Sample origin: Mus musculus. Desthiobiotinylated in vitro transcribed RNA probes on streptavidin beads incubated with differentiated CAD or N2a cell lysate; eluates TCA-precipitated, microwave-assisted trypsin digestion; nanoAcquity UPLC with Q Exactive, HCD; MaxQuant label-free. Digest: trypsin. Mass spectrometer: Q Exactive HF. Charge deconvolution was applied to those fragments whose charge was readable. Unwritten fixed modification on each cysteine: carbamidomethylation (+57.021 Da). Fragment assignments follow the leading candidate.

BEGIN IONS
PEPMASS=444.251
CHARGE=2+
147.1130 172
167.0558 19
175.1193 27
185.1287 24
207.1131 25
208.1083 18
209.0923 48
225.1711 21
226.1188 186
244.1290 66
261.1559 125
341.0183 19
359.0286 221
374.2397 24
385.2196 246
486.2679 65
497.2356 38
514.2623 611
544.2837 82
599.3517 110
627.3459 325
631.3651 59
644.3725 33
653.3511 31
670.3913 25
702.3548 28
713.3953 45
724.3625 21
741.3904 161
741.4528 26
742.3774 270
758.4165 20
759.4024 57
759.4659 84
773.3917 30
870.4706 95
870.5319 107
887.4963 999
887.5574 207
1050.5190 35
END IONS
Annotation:
mz,ion
147.1130,y(1)
244.1290,y(2)-NH3
261.1559,y(2)
374.2397,y(3)
385.2196,b(3)
486.2679,a(4)
497.2356,b(4)-NH3
514.2623,b(4)
599.3517,a(5)
627.3459,b(5)
713.3953,a(6)
724.3625,b(6)-NH3
741.3904,b(6)
887.4963,precursor
Best match: RIDEINK (confidence 0.99)
Modified residues: none; Molecular formula: C37H66N12O13; Share of listed intensity explained: 63%; Bonds covered: 4 of 6; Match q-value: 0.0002; Stretches of unproven order: R1-D3